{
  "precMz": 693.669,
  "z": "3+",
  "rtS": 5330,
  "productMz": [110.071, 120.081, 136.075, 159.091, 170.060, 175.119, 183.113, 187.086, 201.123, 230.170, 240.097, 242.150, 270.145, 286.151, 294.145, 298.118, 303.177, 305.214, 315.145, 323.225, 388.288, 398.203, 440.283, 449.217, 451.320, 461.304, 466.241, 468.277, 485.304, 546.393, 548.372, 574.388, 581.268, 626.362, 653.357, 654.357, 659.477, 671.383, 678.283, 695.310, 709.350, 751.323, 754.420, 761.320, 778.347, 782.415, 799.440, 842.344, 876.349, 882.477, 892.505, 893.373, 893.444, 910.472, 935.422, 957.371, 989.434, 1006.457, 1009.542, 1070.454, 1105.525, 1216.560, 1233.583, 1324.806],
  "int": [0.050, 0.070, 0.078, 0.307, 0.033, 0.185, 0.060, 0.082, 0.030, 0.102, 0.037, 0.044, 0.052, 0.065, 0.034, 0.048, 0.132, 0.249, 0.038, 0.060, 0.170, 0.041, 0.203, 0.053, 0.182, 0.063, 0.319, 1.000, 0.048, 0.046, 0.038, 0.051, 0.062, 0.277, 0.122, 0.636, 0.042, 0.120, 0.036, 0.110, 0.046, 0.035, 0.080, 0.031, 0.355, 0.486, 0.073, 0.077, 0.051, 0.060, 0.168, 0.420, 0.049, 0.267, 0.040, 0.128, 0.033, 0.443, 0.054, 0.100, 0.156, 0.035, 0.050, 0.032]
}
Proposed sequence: [TMTpro]-YWQQVIDM[Oxidation]NDYQR
Estimated probability: 0.99
Modifications: a TMTpro tag on the N-terminus and oxidation on M8
Chemical formula: C86[13C]7H136N22[15N]2O28S
Monoisotopic mass: 2077.9852 Da
Explained intensity: 75%
Bond coverage: 12 of 12
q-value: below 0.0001
From protein: UDP-glucose 6-dehydrogenase (Ugdh, O70475)
Order not shown by the fragments: none
Marked peaks:
- y1, 175.119
- y2, 303.177
- y3, 466.241
- y4, 581.268
- y5, 695.310
- y6, 842.344
- y7, 957.371
- y8, 1070.454
- b1, 468.277
- b2, 654.357
- b3, 782.415
- b4, 910.472
- b5, 1009.542
- y2-NH3, 286.151
- y3-NH3, 449.217
- y5-NH3, 678.283
- y6-CH4SO, 778.347
- y7-CH4SO, 893.373
- y8-CH4SO, 1006.457
- y9-CH4SO, 1105.525
- y10-CH4SO, 1233.583
- b4-NH3, 893.444
- a1, 440.283
- a2, 626.362
- a3, 754.420
- a4, 882.477
- WQ internal, 315.145
- Imm-Y, 136.075
- Imm-W, 159.091
- intact tag, 305.214

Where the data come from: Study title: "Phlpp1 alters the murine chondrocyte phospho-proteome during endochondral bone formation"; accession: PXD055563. Species sampled: Mus musculus. Recorded for this sample: material: chondrocytes; extract: total protein (unenriched); fraction: 05. Proteins were digested with trypsin. Instrument used: Orbitrap Fusion Lumos.